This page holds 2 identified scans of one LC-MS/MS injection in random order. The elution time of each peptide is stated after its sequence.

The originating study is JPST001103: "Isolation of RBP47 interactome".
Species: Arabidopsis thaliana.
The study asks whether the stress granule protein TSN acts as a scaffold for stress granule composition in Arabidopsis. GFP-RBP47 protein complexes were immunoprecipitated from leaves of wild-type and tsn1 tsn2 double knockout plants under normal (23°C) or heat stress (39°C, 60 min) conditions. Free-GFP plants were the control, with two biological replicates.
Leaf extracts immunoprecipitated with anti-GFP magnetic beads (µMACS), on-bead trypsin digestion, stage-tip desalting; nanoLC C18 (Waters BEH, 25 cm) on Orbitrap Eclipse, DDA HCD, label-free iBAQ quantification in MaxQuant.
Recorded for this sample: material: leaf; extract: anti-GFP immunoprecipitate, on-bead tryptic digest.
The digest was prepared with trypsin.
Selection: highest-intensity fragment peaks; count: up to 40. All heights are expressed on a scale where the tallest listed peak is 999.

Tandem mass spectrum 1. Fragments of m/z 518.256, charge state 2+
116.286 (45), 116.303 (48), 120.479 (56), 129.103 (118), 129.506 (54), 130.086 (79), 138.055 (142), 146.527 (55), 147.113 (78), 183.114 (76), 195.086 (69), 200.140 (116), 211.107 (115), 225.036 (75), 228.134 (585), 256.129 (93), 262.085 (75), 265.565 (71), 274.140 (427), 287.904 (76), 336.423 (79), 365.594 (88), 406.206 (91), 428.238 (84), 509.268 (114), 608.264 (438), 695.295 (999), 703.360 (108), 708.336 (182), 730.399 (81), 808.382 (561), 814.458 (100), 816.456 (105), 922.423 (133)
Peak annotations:
- a2+, 200.14
- b2-NH3+, 211.11
- b2+, 228.13
- y4+, 406.21
- y6+, 608.26
- y7+, 695.30
- y8+, 808.38
- y9+, 922.42
Peptide candidates:
* LNISSDSSGR [99%]
Retention time: 37.2 min

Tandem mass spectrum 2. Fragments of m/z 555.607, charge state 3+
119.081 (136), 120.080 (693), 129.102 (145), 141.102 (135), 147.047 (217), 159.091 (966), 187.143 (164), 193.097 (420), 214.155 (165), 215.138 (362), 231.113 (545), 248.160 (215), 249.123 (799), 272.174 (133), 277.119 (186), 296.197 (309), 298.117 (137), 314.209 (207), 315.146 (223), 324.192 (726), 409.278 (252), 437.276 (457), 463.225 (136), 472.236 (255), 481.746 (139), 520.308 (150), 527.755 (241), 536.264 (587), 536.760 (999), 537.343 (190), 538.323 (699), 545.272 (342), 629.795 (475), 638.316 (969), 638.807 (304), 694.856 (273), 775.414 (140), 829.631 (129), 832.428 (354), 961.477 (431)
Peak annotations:
- Imm-F, 120.08
- y1-H2O+, 129.10
- Imm-W, 159.09
- y2+, 248.16
- a2+, 249.12
- b2+, 277.12
- internal WQ, 315.15
- y9-H2O++, 472.24
- y10-H2O++, 536.26
- y10-NH3++, 536.76
- y10++, 545.27
- y11-NH3++, 629.80
- y11++, 638.32
- y12++, 694.86
- y7+, 775.41
- y8+, 832.43
- y9+, 961.48
Peptide candidates:
* EFLWQEGHTAFATK [99%]
Retention time: 85.2 min